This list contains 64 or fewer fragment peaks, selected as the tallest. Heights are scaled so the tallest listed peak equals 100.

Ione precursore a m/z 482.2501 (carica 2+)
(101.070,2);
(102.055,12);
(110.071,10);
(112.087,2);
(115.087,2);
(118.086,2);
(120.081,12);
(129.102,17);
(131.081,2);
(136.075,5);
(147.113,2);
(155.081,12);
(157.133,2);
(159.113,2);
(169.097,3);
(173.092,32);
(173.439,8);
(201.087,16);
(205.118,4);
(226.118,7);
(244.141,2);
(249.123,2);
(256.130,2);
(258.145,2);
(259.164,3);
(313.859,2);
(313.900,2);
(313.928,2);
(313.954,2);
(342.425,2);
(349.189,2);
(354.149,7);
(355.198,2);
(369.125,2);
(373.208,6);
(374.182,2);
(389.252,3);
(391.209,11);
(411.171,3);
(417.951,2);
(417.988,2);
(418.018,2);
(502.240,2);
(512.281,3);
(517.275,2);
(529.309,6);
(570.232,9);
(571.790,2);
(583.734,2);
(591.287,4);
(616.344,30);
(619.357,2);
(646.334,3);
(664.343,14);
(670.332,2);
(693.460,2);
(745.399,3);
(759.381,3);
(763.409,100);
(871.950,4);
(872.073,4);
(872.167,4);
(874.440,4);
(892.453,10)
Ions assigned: y1 = 118.09, y2 = 205.12, y4 = 373.21, y5 = 529.31, y6 = 616.34, y7 = 763.41, y8 = 892.45, b2 = 201.09, b5 = 591.29, b7 = 759.38, y3-H2O = 258.15, y4-H2O = 355.20, y5-NH3 = 512.28, y7-H2O = 745.40, y8-H2O = 874.44, b6-H2O = 670.33, a2 = 173.09, int PA = 169.10, int SR = 244.14, int PAS = 256.13, int FSR = 391.21, imm(E) = 102.06, imm(R-NH3) = 112.09, imm(F) = 120.08
Proposed sequence: AEFSRPASV, 0.99
Mods: none | Chemical formula: C42H66N12O14 | Calculated monoisotopic mass: 962.4821 Da | Precursor mass error: +3.6 ppm | Bonds covered: 7 of 8 | From protein: Band 4.1-like protein 1 (EPB41L1, Q9H4G0) | Position in protein: 434-442 | Organism: Homo sapiens | Observed mass: 962.486 Da | Order not fixed by the main ion series: P6-A7

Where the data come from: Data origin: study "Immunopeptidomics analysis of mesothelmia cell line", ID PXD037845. The biological source of the sample is Homo sapiens. No digest: the peptides were measured without adding a protease. Analysis was carried out on Orbitrap Fusion.